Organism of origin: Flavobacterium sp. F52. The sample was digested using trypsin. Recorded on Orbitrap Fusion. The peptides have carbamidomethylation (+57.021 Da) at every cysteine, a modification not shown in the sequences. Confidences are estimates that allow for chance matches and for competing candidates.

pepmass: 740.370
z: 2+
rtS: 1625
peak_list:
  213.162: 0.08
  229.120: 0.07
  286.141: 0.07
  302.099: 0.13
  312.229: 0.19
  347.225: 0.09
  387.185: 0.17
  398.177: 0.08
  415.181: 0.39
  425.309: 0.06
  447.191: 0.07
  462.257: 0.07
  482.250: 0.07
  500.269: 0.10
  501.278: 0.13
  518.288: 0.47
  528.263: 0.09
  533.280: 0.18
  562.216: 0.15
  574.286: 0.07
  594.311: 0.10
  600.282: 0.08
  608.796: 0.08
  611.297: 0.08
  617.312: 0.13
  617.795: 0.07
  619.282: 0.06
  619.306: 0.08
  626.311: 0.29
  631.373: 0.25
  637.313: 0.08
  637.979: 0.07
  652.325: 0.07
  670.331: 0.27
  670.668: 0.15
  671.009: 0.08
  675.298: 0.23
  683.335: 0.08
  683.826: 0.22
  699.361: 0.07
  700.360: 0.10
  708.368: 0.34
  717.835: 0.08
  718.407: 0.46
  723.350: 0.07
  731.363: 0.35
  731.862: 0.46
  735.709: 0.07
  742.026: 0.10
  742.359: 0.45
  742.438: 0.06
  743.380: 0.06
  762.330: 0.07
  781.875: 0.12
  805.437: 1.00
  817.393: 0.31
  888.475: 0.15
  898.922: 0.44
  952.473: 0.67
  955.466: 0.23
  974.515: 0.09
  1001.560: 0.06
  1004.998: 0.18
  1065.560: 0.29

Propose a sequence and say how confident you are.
{"IDGELM[Oxidation]SSLGNSIK": "very strong, 99%"}

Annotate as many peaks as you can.
y3: 347.23
y5: 518.29
y6: 631.37
y7: 718.41
y8: 805.44
y9: 952.47
y10: 1065.56
y10^2+: 533.28
y12^2+: 626.31
y13^2+: 683.83
b2: 229.12
b3: 286.14
b4: 415.18
b5: 528.26
b6: 675.30
b7: 762.33
y9-64: 888.48
y10-64: 1001.56
y12-64^2+: 594.31
y12-18^2+: 617.31
y12-17^2+: 617.80
b6-64: 611.30
b10-64: 955.47
a4: 387.19
a5: 500.27
precursor-64^2+: 708.37
precursor-18^2+: 731.36
precursor-17^2+: 731.86
internal-DGE: 302.10
internal-GELM[Oxidation]: 447.19

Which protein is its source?
GldL (BB050_00768, A0A1G5KD82, Flavobacterium anhuiense), residues 109 to 122.

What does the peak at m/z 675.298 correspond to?
The ion b6 gives the peak at m/z 675.298; it corresponds to the first 6 residues (IDGELM), charge 1+.

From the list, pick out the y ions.
y3, y5, y6, y7, y8, y9, y10, y12 and y13.